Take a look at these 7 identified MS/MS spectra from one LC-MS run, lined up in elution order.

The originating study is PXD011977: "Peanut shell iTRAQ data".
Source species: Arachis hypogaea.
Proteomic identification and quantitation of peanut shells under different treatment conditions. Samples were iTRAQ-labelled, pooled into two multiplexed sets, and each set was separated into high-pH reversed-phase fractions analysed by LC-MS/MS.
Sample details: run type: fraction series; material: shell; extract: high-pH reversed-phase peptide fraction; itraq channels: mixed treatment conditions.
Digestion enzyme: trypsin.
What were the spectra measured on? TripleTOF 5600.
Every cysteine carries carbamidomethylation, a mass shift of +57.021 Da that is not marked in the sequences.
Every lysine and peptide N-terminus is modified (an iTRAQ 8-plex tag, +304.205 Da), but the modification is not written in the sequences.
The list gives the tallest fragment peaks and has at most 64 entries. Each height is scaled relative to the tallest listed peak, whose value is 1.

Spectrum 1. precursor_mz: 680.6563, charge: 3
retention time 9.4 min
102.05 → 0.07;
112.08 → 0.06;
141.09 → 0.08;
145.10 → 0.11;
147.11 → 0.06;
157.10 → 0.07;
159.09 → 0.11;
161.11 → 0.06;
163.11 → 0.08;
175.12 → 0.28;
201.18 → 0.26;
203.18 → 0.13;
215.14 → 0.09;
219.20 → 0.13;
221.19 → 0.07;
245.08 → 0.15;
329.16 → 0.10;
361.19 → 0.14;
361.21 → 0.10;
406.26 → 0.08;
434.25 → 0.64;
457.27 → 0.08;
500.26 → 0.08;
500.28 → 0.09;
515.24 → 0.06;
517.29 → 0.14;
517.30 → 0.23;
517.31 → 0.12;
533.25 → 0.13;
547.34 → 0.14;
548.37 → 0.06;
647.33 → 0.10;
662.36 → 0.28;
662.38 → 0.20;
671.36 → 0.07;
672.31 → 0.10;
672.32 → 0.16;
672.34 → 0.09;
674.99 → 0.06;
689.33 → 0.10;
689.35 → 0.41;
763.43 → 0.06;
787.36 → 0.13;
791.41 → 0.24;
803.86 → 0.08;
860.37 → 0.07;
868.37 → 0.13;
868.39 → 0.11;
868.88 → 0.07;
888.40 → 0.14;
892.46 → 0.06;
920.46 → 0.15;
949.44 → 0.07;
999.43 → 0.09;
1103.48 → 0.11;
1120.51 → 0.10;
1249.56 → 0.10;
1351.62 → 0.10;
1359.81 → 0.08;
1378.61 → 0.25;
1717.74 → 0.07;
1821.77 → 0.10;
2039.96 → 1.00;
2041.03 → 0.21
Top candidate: EIDEESQTDGDRWR (99%)
Assigned peaks:
- 102.05: E immonium
- 159.09: W immonium
- 175.12: y1
- 245.08: internal-DE
- 361.19: y2
- 406.26: a1
- 434.25: b1
- 500.28: y3-NH3
- 515.24: internal-GDRW
- 517.30: y3
- 547.34: b2
- 662.36: b3
- 672.32: y5-NH3
- 674.99: prec-NH3+++
- 689.35: y5
- 787.36: y6-NH3
- 791.41: b4
- 803.86: y13++
- 888.40: y7-NH3
- 892.46: a5
- 920.46: b5
- 1103.48: y9-NH3
- 1120.51: y9
- 1249.56: y10
- 1351.62: b9
- 1378.61: y11
- 2039.96: prec

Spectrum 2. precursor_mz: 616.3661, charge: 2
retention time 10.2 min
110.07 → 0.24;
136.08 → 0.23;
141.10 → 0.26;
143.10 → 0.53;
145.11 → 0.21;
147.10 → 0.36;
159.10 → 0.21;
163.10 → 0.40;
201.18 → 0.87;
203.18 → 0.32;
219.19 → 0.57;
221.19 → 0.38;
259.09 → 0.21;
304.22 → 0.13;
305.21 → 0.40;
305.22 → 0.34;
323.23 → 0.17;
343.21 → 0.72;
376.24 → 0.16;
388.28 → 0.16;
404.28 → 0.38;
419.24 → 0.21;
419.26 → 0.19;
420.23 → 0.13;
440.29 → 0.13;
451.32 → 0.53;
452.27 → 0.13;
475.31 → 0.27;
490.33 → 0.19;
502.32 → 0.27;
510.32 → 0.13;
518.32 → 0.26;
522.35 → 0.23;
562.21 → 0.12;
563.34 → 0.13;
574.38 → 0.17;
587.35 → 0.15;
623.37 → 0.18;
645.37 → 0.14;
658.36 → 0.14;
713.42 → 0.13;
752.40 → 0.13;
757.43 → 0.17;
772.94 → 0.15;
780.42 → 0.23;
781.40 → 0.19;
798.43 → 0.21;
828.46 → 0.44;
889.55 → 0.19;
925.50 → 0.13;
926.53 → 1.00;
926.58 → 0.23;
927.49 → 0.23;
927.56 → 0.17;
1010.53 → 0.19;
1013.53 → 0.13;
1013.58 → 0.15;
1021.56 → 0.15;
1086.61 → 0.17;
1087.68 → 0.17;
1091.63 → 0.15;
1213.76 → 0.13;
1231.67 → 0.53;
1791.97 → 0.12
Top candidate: VAVTVDAPR (90%)
Assigned peaks:
- 343.21: y3
- 404.28: b1
- 475.31: b2
- 574.38: b3
- 658.36: y6
- 757.43: y7
- 828.46: y8

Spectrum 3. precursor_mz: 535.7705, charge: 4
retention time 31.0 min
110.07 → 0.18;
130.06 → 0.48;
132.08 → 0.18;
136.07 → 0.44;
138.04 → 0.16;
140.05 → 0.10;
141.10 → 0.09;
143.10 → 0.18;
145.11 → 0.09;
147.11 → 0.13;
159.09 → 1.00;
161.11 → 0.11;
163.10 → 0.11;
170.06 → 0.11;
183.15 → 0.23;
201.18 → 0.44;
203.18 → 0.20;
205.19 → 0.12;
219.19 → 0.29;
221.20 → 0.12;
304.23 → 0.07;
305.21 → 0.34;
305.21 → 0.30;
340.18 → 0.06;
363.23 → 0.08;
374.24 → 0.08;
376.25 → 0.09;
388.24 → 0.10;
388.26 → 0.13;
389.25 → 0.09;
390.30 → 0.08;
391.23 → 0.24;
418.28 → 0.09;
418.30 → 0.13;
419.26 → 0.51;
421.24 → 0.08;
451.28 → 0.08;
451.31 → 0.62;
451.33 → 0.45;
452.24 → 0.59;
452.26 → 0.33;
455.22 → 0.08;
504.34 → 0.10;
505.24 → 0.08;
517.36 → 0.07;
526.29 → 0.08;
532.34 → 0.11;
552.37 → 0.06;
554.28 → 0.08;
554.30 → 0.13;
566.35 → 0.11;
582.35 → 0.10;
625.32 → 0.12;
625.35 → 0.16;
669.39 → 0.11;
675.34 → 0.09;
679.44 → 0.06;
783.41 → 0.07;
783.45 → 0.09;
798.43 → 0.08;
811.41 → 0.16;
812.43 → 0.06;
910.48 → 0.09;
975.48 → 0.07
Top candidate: M(ox)PLEDSYWESMK (90%)
Assigned peaks:
- 136.07: Y immonium
- 159.09: W immonium
- 305.21: tag ion
- 340.18: internal-PLE
- 451.31: y1
- 452.24: b1
- 582.35: y2
- 669.39: y3
- 798.43: y4
- 975.48: b6-H2O

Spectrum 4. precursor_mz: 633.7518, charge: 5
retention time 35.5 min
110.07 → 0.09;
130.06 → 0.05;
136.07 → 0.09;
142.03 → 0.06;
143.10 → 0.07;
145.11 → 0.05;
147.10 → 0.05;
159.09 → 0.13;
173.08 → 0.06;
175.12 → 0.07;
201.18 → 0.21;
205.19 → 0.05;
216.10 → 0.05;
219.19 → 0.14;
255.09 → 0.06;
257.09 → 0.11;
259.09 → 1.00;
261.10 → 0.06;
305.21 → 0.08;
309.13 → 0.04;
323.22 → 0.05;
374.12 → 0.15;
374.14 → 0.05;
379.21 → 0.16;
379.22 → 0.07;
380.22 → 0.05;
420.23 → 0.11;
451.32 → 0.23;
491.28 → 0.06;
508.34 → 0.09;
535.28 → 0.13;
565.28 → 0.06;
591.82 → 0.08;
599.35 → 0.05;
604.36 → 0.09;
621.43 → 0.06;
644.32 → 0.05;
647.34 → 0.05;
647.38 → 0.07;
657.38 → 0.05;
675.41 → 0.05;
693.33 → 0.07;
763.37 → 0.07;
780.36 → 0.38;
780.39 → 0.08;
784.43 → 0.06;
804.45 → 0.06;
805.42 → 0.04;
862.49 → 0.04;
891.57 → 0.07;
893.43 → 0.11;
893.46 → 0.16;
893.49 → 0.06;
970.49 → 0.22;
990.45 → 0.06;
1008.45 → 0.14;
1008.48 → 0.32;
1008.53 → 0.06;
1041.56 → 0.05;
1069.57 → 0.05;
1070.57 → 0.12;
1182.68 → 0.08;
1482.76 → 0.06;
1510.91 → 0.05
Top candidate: DINHGEVIWNTAVVIGNHGNVIGK (99%)
Assigned peaks:
- 110.07: H immonium
- 159.09: W immonium
- 305.21: tag ion
- 420.23: b1
- 451.32: y1
- 508.34: y2
- 535.28: b7++
- 591.82: b8++
- 621.43: y3
- 647.38: b3
- 784.43: b4
- 891.57: y6
- 970.49: b6
- 1069.57: b7
- 1482.76: b10
- 1510.91: y12

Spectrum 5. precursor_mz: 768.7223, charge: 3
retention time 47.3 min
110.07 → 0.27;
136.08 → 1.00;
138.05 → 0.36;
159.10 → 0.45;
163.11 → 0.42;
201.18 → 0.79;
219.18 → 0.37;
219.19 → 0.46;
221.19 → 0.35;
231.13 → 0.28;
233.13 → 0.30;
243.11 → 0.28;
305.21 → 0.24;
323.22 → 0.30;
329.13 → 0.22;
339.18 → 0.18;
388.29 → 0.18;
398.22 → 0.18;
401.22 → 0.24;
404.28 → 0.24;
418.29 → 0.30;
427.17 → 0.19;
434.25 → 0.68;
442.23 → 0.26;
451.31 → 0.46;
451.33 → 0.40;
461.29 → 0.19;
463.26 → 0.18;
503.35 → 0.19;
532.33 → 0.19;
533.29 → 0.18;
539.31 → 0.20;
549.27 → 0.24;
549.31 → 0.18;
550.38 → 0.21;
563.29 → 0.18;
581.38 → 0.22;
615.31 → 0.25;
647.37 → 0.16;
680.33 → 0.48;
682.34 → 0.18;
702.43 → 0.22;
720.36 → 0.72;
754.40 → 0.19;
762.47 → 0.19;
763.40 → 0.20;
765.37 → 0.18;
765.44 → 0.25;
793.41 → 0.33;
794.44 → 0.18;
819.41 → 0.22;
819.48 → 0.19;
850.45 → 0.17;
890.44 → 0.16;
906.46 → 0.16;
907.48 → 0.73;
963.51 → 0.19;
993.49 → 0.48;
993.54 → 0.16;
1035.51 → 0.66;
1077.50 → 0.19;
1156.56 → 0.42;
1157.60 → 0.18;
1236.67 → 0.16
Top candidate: EDMLNQLYSSVSAQSTAR (90%)
Assigned peaks:
- 136.08: Y immonium
- 305.21: tag ion
- 401.22: y8-H2O++
- 434.25: b1
- 615.31: y6-H2O
- 680.33: b3
- 720.36: y7
- 793.41: b4
- 890.44: b5-NH3
- 906.46: y9
- 993.49: y10
- 1035.51: b6
- 1156.56: y11

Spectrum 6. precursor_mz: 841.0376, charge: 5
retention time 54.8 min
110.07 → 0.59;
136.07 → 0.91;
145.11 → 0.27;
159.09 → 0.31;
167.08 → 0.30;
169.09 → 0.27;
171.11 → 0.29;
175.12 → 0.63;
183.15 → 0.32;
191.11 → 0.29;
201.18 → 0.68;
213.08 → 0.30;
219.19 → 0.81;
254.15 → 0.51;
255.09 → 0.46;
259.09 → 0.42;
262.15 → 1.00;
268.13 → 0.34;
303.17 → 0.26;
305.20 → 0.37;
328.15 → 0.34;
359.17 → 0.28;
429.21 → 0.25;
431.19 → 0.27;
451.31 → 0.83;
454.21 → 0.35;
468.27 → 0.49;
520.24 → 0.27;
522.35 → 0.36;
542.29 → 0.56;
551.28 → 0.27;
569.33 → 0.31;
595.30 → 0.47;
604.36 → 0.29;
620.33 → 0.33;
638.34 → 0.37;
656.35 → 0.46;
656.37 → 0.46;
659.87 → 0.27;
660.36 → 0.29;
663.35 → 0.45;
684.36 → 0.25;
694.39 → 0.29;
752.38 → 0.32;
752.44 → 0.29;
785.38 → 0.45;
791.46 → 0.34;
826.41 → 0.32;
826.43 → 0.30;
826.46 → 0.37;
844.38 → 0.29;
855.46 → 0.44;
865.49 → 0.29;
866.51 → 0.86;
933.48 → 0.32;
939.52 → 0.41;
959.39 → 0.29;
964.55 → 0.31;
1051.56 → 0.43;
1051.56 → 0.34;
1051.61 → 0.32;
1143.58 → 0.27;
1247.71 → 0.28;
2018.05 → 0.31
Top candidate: YTSPLQGLTALVPTSYAPGCPDVQCANAVLDDAK (90%)
Assigned peaks:
- 136.07: Y immonium
- 451.31: y1
- 468.27: b1
- 520.24: internal-PTSYA
- 522.35: y2
- 569.33: b2
- 638.34: b3-H2O
- 656.35: b3
- 865.49: y5
- 964.55: y6
- 1051.56: b7
- 1247.71: b9-H2O

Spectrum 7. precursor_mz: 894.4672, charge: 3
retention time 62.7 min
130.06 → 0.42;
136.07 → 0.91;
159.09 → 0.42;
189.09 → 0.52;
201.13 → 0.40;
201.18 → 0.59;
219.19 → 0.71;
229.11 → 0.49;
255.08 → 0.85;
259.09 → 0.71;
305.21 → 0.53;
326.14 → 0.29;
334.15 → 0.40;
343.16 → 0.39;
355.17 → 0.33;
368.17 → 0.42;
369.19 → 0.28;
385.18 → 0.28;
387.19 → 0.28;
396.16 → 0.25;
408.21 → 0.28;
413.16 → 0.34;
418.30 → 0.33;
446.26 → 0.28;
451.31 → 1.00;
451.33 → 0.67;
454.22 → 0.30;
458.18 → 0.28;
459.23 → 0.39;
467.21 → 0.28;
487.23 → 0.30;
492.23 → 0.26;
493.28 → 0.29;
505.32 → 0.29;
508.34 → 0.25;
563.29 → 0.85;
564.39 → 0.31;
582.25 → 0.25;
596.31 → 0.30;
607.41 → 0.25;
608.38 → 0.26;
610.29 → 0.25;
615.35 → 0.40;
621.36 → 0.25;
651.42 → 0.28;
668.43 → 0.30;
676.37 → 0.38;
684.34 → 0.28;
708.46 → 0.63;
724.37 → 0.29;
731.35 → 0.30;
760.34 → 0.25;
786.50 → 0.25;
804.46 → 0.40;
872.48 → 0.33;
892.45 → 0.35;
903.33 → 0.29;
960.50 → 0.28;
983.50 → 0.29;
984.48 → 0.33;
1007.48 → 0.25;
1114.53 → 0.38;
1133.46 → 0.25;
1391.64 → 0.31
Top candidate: EEIFCMFEGALDNLGSLK (90%)
Assigned peaks:
- 451.31: y1
- 563.29: b2
- 564.39: y2
- 651.42: y3
- 676.37: b3
- 708.46: y4
- 983.50: b5
- 1114.53: b6